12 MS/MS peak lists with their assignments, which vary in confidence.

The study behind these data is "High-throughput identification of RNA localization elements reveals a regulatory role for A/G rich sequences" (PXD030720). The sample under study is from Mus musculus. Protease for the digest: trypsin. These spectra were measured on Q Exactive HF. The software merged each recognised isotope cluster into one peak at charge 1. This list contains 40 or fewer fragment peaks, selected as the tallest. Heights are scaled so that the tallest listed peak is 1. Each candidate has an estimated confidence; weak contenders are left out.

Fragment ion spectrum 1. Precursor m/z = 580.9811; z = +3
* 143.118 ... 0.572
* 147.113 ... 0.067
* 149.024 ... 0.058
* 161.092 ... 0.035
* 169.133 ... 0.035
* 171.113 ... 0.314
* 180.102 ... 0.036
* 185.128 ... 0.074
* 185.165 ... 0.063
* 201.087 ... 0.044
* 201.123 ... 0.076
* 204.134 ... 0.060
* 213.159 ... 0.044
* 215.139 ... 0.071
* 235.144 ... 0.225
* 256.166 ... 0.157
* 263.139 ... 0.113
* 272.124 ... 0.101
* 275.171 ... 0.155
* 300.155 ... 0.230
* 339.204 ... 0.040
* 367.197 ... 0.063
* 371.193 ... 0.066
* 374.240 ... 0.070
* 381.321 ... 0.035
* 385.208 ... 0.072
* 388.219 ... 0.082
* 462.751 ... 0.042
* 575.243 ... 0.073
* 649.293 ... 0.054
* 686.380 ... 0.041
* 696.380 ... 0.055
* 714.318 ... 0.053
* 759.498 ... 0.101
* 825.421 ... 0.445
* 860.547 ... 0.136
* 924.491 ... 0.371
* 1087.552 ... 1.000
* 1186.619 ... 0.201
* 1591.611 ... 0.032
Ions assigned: 147.113 is y1, 204.134 is y2, 275.171 is y3, 374.240 is y4, 696.380 is y7, 825.421 is y8, 924.491 is y9, 462.751 is y9++, 1087.552 is y10, 1186.619 is y11, 171.113 is b2, 300.155 is b3, 371.193 is b4, 143.118 is a2, 185.128 is int. AL, 185.165 is int. LV-CO, 201.087 is int. EA, 213.159 is int. LV, 235.144 is int. VY-CO, 256.166 is int. AAL, 263.139 is int. VY, 272.124 is int. EAA, 385.208 is int. LEAA
Matches:
#1 GLEAALVYVENAHVAGK	almost certain, 99%
PTMs: none; Chemical formula: C78H125N21O24; Source protein: Cytoskeleton-associated protein 5 (Ckap5, A2AGT5); Observed mass: 1739.921 Da; Stretches of unproven order: G1-L2, A5-L6, N11-H13

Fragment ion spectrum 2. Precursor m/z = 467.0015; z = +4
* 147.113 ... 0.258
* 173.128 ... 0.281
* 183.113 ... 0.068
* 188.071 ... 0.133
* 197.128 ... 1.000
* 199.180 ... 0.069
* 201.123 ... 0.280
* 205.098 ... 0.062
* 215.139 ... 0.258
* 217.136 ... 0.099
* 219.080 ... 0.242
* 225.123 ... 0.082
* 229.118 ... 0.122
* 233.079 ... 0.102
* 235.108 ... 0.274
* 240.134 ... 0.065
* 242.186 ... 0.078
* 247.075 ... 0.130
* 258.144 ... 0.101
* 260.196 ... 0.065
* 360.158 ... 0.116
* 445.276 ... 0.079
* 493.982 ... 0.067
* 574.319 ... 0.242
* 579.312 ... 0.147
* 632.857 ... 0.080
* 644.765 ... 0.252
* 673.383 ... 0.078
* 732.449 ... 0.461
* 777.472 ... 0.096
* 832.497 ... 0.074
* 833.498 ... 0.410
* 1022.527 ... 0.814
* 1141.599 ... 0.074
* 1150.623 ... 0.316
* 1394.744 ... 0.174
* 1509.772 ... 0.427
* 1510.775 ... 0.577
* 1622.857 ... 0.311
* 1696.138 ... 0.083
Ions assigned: 147.113 is y1, 445.276 is y4, 574.319 is y5, 673.383 is y6, 1022.527 is y9, 1150.623 is y10, 1394.744 is y12, 1509.772 is y13, 1622.857 is y14, 579.312 is y15+++, 258.144 is y2-NH3, 225.123 is b2-H2O, 215.139 is a2, 360.158 is int. IDM, 1510.775 is y13 M+1
Matches:
#1 EIIDMIKPDHVEGIQK	almost certain, 99%
PTMs: none; Chemical formula: C82H137N21O26S; Source protein: Kinectin (Ktn1, Q61595); Observed mass: 1863.977 Da; Stretches of unproven order: M5-I6, P8-H10, G13-Q15

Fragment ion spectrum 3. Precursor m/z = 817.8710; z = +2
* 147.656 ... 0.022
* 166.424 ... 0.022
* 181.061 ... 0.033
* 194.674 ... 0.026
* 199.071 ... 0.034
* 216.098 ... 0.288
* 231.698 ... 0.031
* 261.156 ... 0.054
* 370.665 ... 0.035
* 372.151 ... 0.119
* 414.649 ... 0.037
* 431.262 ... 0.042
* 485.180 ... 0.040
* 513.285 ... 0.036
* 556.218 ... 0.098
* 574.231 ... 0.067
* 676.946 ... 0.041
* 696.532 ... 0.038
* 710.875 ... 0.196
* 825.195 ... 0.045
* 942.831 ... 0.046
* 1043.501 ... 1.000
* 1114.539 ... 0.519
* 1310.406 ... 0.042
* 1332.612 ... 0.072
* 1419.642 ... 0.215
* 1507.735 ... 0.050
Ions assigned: 261.156 is y2, 431.262 is y4, 1043.501 is y9, 1114.539 is y10, 1332.612 is y12, 1419.642 is y13, 216.098 is b2, 199.071 is b2-NH3, 372.151 is b4-H2O, 574.231 is b6-H2O
Matches:
#1 SQSSMAPEEEQVANK	highly likely, 90%
PTMs: none; Chemical formula: C65H107N19O28S; Source protein: SWI/SNF-related matrix-associated actin-dependent regulator of chromatin subfamily E member 1 (Smarce1, O54941); Observed mass: 1633.727 Da; Stretches of unproven order: S1-Q2, S4-M5, P7-Q11, V12-A13, N14-K15

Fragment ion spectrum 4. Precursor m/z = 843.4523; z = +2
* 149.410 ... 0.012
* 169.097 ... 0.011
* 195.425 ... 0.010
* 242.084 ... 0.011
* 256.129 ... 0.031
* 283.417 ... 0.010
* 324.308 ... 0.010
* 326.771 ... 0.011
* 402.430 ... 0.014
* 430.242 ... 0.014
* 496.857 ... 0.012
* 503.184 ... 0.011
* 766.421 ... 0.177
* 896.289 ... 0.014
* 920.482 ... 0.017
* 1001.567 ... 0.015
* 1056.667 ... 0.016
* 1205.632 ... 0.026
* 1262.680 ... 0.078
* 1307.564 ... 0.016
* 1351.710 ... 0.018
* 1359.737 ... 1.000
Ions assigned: 430.242 is y4, 766.421 is y8, 1262.680 is y14, 1359.737 is y15, 169.097 is b2, 256.129 is b3, 920.482 is b11
Matches:
#1 APSAPPGTGALPPAAPTGR	highly likely, 90%
PTMs: none; Chemical formula: C74H120N22O23; Source protein: Probable E3 ubiquitin-protein ligase IRF2BPL (Irf2bpl, Q8K3X4); Observed mass: 1684.890 Da; Stretches of unproven order: A1-P2, P6-L11, P12-A15, P16-R19

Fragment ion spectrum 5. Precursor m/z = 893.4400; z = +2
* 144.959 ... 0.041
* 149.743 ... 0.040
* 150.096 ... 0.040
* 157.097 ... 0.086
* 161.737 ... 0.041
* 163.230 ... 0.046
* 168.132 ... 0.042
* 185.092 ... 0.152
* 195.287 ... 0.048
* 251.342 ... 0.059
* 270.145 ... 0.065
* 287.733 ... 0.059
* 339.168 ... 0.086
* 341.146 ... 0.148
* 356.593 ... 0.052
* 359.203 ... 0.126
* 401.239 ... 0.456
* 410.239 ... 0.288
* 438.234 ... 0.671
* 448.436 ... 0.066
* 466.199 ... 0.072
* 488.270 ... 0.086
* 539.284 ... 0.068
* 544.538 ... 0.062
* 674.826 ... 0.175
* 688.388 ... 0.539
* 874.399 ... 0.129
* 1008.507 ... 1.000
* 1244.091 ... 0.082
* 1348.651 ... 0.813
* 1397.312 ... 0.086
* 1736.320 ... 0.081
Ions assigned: 359.203 is y3, 1008.507 is y10, 1348.651 is y14, 674.826 is y14++, 185.092 is b2, 339.168 is b4, 438.234 is b5, 157.097 is a2, 410.239 is a5, 341.146 is int. PGAD
Matches:
#1 SPPGVPGADPPSPGVDPSR	highly likely, 90%
PTMs: none; Chemical formula: C77H120N22O27; Observed mass: 1784.865 Da; Stretches of unproven order: S1-P2, P3-G4, P6-D9, P10-D16, P17-R19

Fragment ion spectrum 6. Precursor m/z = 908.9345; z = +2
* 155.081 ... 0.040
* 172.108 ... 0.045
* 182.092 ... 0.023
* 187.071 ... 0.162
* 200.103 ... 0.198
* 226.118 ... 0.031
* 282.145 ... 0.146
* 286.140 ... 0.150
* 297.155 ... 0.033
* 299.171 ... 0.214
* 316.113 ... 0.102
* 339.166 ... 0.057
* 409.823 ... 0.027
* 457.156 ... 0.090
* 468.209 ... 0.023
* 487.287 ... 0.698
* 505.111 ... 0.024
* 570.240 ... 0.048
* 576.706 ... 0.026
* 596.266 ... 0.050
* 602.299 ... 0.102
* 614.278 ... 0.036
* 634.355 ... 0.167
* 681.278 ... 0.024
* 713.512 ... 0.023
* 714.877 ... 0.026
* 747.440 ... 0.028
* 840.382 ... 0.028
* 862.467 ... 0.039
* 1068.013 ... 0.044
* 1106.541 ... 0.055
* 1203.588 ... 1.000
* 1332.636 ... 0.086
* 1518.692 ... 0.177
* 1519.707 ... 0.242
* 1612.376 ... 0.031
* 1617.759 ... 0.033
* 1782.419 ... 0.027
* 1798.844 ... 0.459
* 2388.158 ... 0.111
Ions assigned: 487.287 is y5, 634.355 is y6, 747.440 is y7, 862.467 is y8, 1106.541 is y10, 1203.588 is y11, 602.299 is y11++, 1332.636 is y12, 1518.692 is y14, 1617.759 is y15, 200.103 is b2, 299.171 is b3, 614.278 is b6, 182.092 is b2-H2O, 282.145 is b3-NH3, 339.166 is b4-NH3, 468.209 is b5-NH3, 596.266 is b6-H2O, 172.108 is a2, 187.071 is int. GE, 286.140 is int. VGE, 316.113 is int. GEE, 457.156 is int. PDED, 570.240 is int. PDEDL, 1519.707 is y14 M+1
Matches:
#1 QAVGEEPDEDLFPTAAK	almost certain, 99%
PTMs: none; Chemical formula: C79H121N19O30; Source protein: Suppressor of SWI4 1 homolog (Ppan, Q91YU8); Observed mass: 1815.854 Da; Stretches of unproven order: Q1-A2, G4-E5, D8-E9, P13-K17

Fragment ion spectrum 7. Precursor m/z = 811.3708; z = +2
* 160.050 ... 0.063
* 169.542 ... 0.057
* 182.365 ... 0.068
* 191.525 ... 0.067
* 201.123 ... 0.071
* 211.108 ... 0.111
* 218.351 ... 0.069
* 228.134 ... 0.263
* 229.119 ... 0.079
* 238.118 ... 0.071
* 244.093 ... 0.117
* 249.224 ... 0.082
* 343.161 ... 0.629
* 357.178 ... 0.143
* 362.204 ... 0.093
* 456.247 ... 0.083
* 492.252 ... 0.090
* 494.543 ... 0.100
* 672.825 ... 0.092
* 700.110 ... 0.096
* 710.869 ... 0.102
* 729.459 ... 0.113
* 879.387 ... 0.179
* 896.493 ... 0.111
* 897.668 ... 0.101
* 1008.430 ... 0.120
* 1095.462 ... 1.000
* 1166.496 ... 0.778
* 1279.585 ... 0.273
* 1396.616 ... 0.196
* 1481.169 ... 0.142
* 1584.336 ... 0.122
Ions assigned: 362.204 is y3, 879.387 is y7, 1008.430 is y8, 1095.462 is y9, 1166.496 is y10, 1279.585 is y11, 228.134 is b2, 343.161 is b3, 456.247 is b4, 211.108 is b2-NH3, 201.123 is int. DL-CO, 229.119 is int. DL, 244.093 is int. QD, 357.178 is int. QDL
Matches:
#1 VQDLASESDWESQK	almost certain, 99%
PTMs: none; Chemical formula: C68H104N18O28; Source protein: von Willebrand factor A domain-containing protein 5B1 (Vwa5b1, A9Z1V5); Observed mass: 1620.727 Da; Stretches of unproven order: V1-Q2, S8-E11, S12-K14

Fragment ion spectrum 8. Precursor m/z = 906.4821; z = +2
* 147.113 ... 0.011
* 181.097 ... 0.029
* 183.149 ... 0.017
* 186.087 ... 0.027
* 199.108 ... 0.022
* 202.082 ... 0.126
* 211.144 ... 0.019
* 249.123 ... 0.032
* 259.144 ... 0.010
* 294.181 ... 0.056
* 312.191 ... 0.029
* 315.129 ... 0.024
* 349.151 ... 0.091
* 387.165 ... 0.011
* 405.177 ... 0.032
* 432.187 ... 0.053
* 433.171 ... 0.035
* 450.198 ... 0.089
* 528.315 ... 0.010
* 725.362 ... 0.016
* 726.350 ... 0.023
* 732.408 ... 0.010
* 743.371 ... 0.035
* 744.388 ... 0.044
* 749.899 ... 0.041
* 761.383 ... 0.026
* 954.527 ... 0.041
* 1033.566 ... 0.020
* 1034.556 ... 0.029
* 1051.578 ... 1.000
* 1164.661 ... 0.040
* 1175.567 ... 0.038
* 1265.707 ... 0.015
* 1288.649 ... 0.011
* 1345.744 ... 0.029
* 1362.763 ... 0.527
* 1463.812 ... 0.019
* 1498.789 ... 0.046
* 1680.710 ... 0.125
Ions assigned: 147.113 is y1, 528.315 is y5, 744.388 is y7, 954.527 is y9, 1051.578 is y10, 1164.661 is y11, 1265.707 is y12, 1362.763 is y13, 1463.812 is y14, 732.408 is y14++, 202.082 is b2, 349.151 is b3, 450.198 is b4, 761.383 is b7, 1033.566 is y10-H2O, 1034.556 is y10-NH3, 1345.744 is y13-NH3, 432.187 is b4-H2O, 433.171 is b4-NH3, 743.371 is b7-H2O, 181.097 is int. TP-H2O, 183.149 is int. LP-CO, 199.108 is int. TP, 211.144 is int. LP, 249.123 is int. FT, 294.181 is int. PTL-H2O, 312.191 is int. PTL
Matches:
#1 SNFTPTLPPISENGPLK	almost certain, 99%
PTMs: none; Chemical formula: C82H130N20O26; Source protein: Condensin-2 complex subunit D3 (Ncapd3, Q6ZQK0); Observed mass: 1810.950 Da; Stretches of unproven order: S1-N2, P9-I10, S11-E12, N13-L16

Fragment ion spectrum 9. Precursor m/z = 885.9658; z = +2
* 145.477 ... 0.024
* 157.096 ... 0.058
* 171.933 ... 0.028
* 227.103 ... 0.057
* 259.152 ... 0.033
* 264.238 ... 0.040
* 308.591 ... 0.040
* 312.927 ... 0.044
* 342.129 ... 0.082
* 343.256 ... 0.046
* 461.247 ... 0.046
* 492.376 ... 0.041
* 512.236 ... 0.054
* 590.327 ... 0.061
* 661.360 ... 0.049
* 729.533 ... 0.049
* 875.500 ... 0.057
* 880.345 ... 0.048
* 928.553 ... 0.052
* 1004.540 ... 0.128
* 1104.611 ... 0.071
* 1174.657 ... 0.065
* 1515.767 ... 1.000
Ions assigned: 590.327 is y6, 661.360 is y7, 875.500 is y9, 1004.540 is y10, 1174.657 is y12, 1515.767 is y15, 157.096 is b2, 227.103 is int. PE, 342.129 is int. PED, 512.236 is int. PEDAV
Matches:
#1 GVVPEDAVETLAGSLGTR	highly likely, 90%
PTMs: none; Chemical formula: C75H127N21O28; Source protein: Calpastatin (Cast, P51125); Observed mass: 1769.917 Da; Stretches of unproven order: G1-V2, P4-D6, A7-V8, T10-L11, G13-R18

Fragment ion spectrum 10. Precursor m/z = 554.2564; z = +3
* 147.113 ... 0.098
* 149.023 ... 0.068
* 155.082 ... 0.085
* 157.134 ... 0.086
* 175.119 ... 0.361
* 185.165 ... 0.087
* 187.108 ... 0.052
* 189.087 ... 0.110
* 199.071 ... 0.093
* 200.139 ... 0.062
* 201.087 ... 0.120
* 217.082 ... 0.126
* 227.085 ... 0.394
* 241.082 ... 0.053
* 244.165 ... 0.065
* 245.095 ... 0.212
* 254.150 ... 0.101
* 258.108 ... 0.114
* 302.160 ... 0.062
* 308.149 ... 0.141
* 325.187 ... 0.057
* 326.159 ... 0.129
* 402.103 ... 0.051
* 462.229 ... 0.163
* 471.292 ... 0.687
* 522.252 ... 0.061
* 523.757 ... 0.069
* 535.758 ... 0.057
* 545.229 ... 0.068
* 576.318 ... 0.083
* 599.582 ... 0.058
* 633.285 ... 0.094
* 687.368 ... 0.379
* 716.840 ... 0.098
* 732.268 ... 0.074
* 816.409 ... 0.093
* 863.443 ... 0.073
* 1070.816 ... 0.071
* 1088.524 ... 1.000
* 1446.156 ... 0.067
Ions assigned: 147.113 is y1, 471.292 is y5, 687.368 is y7, 816.409 is y8, 217.082 is b2, 732.268 is b6, 200.139 is y2-H2O, 199.071 is b2-H2O, 189.087 is a2, 254.150 is int. PGV, 325.187 is int. PGVA
Matches:
#1 SEQEEELESEPGVAK	highly likely, 90%
PTMs: none; Chemical formula: C68H109N17O31; Source protein: Mitochondrial transcription rescue factor 1 (Mtres1, Q9CQF4); Observed mass: 1659.747 Da; Stretches of unproven order: S1-E2, Q3-E6, S9-E10, P11-A14

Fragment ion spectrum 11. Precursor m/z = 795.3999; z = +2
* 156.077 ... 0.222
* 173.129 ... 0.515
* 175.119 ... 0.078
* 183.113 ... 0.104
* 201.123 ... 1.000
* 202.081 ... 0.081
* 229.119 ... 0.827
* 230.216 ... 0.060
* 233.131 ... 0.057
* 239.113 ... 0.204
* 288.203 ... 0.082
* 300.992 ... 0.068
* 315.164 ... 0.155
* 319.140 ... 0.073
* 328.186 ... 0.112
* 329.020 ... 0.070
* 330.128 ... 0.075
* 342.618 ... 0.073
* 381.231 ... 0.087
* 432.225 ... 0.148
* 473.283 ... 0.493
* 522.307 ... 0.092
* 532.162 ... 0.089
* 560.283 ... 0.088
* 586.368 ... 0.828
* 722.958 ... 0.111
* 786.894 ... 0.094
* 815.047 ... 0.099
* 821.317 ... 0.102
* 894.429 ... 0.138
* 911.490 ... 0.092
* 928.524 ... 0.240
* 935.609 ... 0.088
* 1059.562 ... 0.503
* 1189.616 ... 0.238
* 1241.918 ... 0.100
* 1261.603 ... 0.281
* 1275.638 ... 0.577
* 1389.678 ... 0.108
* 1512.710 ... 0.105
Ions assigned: 175.119 is y1, 288.203 is y2, 473.283 is y4, 586.368 is y5, 928.524 is y8, 1059.562 is y9, 1275.638 is y11, 1389.678 is y12, 201.123 is b2, 315.164 is b3, 911.490 is y8-NH3, 183.113 is b2-H2O, 173.129 is a2, 786.894 is parent-NH3++, 202.081 is int. NS
Matches:
#1 SLNSEMDNILANLR	almost certain, 99%
PTMs: none; Chemical formula: C65H112N20O24S; Source protein: Trifunctional enzyme subunit alpha, mitochondrial (Hadha, Q8BMS1); Observed mass: 1588.785 Da; Stretches of unproven order: S1-L2, S4-E5, D7-I9, A11-N12

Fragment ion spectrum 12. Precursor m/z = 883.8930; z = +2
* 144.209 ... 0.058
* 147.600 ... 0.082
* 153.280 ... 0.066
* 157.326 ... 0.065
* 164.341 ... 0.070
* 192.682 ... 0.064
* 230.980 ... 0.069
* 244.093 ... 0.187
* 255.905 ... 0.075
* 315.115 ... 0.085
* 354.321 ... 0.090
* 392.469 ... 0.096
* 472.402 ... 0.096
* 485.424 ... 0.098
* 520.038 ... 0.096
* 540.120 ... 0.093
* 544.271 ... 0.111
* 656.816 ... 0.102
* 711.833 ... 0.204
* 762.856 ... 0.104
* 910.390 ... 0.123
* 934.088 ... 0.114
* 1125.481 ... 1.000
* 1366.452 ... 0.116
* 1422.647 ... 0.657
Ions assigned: 910.390 is y9, 1125.481 is y12, 1422.647 is y15, 711.833 is y15++, 244.093 is b2
Matches:
#1 NETPTVSGATSDNGSSSR	about even, 60%
Observed mass: 1765.771 Da